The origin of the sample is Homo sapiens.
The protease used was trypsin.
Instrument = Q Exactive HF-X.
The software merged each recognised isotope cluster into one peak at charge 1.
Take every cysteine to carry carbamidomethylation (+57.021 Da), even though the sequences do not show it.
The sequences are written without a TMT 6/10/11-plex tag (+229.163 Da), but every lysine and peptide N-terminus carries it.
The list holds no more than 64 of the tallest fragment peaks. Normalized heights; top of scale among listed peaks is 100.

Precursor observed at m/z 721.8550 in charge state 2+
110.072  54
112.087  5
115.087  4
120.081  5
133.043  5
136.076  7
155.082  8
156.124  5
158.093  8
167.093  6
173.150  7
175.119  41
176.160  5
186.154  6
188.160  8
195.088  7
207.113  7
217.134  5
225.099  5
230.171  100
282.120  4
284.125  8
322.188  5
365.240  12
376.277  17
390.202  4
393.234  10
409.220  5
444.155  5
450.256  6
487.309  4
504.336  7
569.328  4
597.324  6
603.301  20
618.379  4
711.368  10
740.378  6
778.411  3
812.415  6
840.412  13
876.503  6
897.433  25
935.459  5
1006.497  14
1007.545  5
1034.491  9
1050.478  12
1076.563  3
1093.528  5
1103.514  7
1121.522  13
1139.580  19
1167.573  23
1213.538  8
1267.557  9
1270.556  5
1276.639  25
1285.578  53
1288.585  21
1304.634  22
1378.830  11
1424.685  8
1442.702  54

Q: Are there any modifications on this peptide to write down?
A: No modifications to list.

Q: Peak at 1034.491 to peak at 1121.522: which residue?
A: The gap equals 87.031 and corresponds to serine (S), which has a residue mass of 87.032.

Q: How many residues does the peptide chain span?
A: The peptide is 10 residues long.

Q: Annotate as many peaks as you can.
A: 175.119 y1; 322.188 y2; 409.220 y3; 603.301 y5; 1050.478 y9; 393.234 b1; 450.256 b2; 597.324 b3; 711.368 b4; 840.412 b5; 897.433 b6; 1034.491 b7; 1121.522 b8; 158.093 y1-17; 1103.514 b8-18; 365.240 a1; 569.328 a3; 812.415 a5; 1006.497 a7; 1093.528 a8; 1442.702 p; 282.120 GHS internal; 110.072 imm(H); 112.087 imm(R-17); 120.081 imm(F); 136.076 imm(Y); 230.171 intact tag

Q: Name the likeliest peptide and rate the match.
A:
* YGFNEGHSFR (confidence 99%)

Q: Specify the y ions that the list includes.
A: y1, y2, y3, y5 and y9.

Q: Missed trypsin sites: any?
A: No.

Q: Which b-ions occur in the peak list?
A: b1, b2, b3, b4, b5, b6, b7 and b8.

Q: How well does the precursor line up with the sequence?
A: Compared with the calculated m/z (721.8544), the error amounts to +0.9 ppm.